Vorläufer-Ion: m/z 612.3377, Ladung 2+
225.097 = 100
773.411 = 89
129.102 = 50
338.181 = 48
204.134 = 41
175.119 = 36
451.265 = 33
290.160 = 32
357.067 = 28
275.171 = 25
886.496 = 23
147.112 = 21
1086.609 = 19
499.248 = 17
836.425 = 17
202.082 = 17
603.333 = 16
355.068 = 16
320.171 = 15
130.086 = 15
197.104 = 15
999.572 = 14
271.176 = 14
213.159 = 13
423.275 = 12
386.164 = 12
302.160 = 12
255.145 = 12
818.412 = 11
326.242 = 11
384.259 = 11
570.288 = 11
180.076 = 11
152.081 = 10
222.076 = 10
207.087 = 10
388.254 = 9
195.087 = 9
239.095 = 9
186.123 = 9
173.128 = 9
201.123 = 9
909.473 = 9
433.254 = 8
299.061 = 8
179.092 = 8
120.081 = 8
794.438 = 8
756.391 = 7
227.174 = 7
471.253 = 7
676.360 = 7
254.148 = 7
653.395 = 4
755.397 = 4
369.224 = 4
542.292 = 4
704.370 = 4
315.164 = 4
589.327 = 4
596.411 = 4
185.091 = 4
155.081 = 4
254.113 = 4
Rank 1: HSLLPSSNLAGK
Confidence: 0.99
Modified residues: none | Chemical formula: C53H90N16O17 | Theoretical neutral mass: 1222.6670 Da | Precursor mass error: -5.0 ppm | Bond coverage: 10 of 11 | Observed mass: 1222.661 Da | Termini: one end was not made by the enzyme
Interpreted peaks: y(1)-H2O (129.102) | y(1)-NH3 (130.086) | y(1) (147.112) | internal SL-CO (173.128) | internal PS (185.091) | y(2)-H2O (186.123) | a(2) (197.104) | internal SL (201.123) | internal SN (202.082) | y(2) (204.134) | b(2)-H2O (207.087) | b(2) (225.097) | internal LL (227.174) | y(3) (275.171) | internal SNL (315.164) | b(3)-H2O (320.171) | b(3) (338.181) | internal PSSN (386.164) | y(4) (388.254) | b(4)-H2O (433.254) | b(4) (451.265) | internal PSSNL (499.248) | internal PSSNLA (570.288) | y(6) (589.327) | precursor-H2O^2+ (603.333) | y(7) (676.360) | b(7)-H2O (704.370) | y(8)-H2O (755.397) | y(8)-NH3 (756.391) | y(8) (773.411) | b(8)-H2O (818.412) | b(8) (836.425) | y(9) (886.496) | y(10) (999.572) | y(11) (1086.609)

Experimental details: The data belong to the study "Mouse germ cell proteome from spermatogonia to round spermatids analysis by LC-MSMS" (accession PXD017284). This one is from Mus musculus. The sample: material: male germ cells; fraction: fraction 5. The proteins had been digested by trypsin. Acquisition: HCD on Q Exactive HF.